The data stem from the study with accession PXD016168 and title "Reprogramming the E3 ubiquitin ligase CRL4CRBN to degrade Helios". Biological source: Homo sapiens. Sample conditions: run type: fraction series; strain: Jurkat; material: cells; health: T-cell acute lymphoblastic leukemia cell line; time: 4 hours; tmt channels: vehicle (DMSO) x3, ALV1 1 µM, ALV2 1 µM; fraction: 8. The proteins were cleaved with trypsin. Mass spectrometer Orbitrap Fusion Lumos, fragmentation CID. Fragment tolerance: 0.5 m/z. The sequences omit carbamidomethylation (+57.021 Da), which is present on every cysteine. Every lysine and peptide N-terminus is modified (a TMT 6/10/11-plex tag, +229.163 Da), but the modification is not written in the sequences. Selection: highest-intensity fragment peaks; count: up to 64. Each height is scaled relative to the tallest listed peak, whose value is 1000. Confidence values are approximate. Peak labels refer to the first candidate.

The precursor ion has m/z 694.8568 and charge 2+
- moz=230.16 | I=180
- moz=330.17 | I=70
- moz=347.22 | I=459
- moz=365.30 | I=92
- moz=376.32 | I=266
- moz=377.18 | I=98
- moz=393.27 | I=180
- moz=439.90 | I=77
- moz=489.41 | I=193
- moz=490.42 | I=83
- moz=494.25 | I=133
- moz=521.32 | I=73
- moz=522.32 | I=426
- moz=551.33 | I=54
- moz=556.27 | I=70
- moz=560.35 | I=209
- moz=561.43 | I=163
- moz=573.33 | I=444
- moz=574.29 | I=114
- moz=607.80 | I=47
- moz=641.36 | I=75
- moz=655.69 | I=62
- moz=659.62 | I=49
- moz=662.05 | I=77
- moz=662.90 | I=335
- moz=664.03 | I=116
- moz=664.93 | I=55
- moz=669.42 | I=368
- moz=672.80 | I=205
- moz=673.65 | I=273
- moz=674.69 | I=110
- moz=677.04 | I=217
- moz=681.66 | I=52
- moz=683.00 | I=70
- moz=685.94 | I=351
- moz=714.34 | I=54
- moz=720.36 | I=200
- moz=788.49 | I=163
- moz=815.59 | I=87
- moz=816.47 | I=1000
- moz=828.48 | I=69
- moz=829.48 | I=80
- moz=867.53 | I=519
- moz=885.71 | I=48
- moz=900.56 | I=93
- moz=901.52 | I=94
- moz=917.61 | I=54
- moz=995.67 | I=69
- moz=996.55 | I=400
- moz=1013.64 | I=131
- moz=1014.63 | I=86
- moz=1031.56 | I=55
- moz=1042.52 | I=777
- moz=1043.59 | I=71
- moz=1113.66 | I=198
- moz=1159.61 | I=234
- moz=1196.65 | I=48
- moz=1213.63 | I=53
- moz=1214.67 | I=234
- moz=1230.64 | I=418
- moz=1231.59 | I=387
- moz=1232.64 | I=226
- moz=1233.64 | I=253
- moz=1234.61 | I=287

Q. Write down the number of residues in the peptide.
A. It has 9 residues.

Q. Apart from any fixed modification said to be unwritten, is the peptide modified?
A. The answer is no.

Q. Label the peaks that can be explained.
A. 330.17 (y3-NH3) | 347.22 (y3) | 365.30 (a1) | 393.27 (b1) | 494.25 (a2) | 522.32 (b2) | 556.27 (y5-NH3) | 573.33 (y5) | 574.29 (y5 M+1) | 641.36 (a3) | 669.42 (b3) | 685.94 (precursor-H2O^2+) | 720.36 (y6) | 788.49 (a4) | 816.47 (b4) | 867.53 (y7) | 996.55 (y8) | 1042.52 (b6) | 1043.59 (b6 M+1) | 1113.66 (b7) | 1196.65 (b8-H2O) | 1214.67 (b8)

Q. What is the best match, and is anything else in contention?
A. YEFFPEATR [very strong, 99%]